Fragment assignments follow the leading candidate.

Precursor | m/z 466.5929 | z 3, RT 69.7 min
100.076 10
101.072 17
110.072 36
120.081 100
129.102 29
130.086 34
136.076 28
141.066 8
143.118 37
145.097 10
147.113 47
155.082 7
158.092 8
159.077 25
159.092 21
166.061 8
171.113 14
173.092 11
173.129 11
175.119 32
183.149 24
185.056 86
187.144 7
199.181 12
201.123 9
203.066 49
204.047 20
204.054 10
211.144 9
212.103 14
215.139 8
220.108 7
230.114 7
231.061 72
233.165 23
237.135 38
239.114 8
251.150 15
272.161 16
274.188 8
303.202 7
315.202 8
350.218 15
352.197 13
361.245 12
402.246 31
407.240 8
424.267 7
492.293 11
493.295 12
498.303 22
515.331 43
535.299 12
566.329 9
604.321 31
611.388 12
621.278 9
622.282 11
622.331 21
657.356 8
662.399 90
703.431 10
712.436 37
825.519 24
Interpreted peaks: 110.072 imm H; 129.102 y1-H2O; 130.086 y1-NH3; 147.113 y1; 203.066 a2; 212.103 ATG-H2O internal; 230.114 ATG internal; 231.061 b2; 272.161 TGL internal; 352.197 TLH internal; 361.245 y3; 498.303 y4; 611.388 y5; 712.436 y6; 825.519 y7
First choice: DDATGLLTLHTLK
Confidence in the match: secure
Theoretical neutral mass: 1396.7562 Da
Mass error: +0.5 ppm
Explained intensity: 30%
Backbone bonds with an ion: 7 of 12
Residues the ladder does not order: A3-L6, T11-L12
Likely interfering peptide: VHLGQSIFLQVR, charge 3, m/z 466.27; its peaks: 175.119 y1; 237.135 b2; 274.188 y2; 350.218 b3; 402.246 y3; 407.240 b4; 515.331 y4; 535.299 b5; 622.331 b6; 662.399 y5

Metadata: Protease used: trypsin. Instrument used: Q Exactive.